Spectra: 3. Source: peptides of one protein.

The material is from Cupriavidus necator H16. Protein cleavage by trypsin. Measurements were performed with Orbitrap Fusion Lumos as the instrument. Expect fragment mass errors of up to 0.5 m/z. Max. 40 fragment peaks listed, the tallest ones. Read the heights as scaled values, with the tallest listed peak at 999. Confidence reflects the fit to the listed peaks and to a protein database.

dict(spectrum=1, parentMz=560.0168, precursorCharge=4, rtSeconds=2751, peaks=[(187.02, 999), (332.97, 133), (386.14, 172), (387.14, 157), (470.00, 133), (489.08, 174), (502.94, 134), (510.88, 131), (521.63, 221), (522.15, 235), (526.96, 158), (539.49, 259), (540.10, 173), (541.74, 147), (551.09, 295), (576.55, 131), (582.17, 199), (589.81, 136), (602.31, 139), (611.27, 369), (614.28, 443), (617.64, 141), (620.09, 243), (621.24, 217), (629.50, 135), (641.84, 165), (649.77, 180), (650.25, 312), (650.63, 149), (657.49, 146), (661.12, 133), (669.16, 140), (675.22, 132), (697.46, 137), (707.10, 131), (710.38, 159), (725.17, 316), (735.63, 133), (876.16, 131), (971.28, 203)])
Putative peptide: TIKGYGM[Oxidation]GDAGQAM[Oxidation]NVAHQQK, confident
Peak assignments: 187.02 is a2, 614.28 is y11^2+, 611.27 is y5, 650.25 is y12^2+, 620.09 is b6, 521.63 is y9^2+, 971.28 is y8, 540.10 is y4, 386.14 is y3-17, 710.38 is y6, 735.63 is y14^2+, 470.00 is b9^2+, 707.10 is y13^2+ or b14^2+

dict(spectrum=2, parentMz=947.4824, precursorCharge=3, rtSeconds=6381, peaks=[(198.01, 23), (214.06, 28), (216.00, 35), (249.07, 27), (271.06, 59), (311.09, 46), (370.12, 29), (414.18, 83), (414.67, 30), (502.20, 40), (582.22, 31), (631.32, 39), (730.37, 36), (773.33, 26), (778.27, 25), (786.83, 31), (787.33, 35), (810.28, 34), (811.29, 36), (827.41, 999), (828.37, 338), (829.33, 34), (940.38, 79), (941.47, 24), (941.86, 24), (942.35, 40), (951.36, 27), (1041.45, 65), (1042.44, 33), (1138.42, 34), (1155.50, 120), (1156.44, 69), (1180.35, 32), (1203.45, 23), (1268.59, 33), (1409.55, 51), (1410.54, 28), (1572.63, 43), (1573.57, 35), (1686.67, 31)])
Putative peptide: VNGVTQPFHAETQYINTIPVEQQAR, confident
Peak assignments: 827.41 is y7, 828.37 is y7 isotope, 1155.50 is y10, 414.18 is y7^2+, 940.38 is y8, 1156.44 is y10 isotope, 1041.45 is y9, 271.06 is b3, 1409.55 is b13, 1572.63 is b14, 502.20 is y4, 631.32 is y5, 730.37 is y6, 1573.57 is b14 isotope, 1138.42 is y10-17, 810.28 is y7-17, 1042.44 is y9 isotope, 1268.59 is y11, 1180.35 is b11, 582.22 is b6-17, 786.83 is b14^2+, 370.12 is b4, 1410.54 is b13 isotope, 214.06 is b2, 951.36 is b17^2+, 941.47 is y8 isotope, 941.86 is b17-18^2+

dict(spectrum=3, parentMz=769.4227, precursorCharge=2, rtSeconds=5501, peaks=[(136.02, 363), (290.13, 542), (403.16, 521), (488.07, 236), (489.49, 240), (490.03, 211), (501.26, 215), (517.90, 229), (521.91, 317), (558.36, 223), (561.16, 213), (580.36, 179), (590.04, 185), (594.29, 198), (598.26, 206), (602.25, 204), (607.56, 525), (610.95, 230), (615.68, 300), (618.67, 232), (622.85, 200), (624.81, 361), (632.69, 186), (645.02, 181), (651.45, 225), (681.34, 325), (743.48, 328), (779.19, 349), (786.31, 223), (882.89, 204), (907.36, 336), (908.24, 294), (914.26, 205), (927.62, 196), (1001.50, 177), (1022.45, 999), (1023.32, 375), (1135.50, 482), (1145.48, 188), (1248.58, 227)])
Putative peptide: AAFLIDKQIEYAR, confident
Peak assignments: 1022.45 is y8, 290.13 is b3, 403.16 is b4, 1135.50 is y9, 1023.32 is y8 isotope, 136.02 is immonium Y, 624.81 is y10^2+, 779.19 is y6, 907.36 is y7, 1248.58 is y10, 651.45 is y5

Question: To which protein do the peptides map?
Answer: Pyruvate dehydrogenase E1 component (pdhA, Q59097).

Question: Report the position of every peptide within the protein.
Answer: AAFLIDKQIEYAR (41-53), VNGVTQPFHAETQYINTIPVEQQAR (54-78), TIKGYGMGDAGQAMNVAHQQK (396-416).

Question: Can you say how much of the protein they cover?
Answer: 59 of 895 residues covered (7%).